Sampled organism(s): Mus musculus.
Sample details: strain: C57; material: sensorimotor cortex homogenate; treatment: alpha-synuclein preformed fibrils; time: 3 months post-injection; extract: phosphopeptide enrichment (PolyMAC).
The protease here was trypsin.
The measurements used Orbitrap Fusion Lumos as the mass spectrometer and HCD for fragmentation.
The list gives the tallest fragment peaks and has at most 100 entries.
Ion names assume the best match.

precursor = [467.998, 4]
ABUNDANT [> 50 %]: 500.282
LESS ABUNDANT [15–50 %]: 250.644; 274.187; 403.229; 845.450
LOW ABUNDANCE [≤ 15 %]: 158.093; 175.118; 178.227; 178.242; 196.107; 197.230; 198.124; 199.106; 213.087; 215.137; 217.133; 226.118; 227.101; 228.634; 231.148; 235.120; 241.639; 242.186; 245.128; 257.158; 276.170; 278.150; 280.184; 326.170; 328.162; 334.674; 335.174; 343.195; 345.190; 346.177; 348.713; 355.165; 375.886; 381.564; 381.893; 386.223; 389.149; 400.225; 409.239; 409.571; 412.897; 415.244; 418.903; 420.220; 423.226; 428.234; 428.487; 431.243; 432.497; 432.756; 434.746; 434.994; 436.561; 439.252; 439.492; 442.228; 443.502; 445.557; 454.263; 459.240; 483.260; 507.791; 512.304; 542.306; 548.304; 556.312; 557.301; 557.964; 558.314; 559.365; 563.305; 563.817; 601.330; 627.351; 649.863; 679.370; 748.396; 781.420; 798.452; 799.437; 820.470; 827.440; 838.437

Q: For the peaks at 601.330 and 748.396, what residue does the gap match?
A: The spacing comes out at 147.066. That corresponds to phenylalanine (F), residue mass 147.068.

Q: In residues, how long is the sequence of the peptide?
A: Its length is 15 residues.

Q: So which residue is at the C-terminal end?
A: Arginine (R)

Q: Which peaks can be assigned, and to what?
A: 158.093 [y1-NH3]; 175.118 [y1]; 199.106 [int TP]; 213.087 [int PD]; 217.133 [int PF-CO]; 227.101 [int PE]; 241.639 [y4-H2O++]; 242.186 [int LK]; 245.128 [int PF]; 250.644 [y4++]; 257.158 [y2-NH3]; 274.187 [y2]; 276.170 [b2]; 326.170 [int PDL]; 328.162 [int PFT-H2O]; 345.190 [b3-H3PO4]; 346.177 [int PFT]; 403.229 [y3]; 423.226 [y7++]; 443.502 [precursor-H3PO4++++]; 454.263 [int KPDL]; 500.282 [y4]; 512.304 [b9-H3PO4++]; 601.330 [y5]; 649.863 [y11++]; 748.396 [y6]; 798.452 [b7-H3PO4]; 827.440 [y7-H2O]; 845.450 [y7]

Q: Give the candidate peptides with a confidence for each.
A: KFS[Phospho]KPDLKPFTPEVR 99%

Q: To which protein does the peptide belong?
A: Microtubule-associated protein 1A (Map1a, Q9QYR6), residues 458 to 472.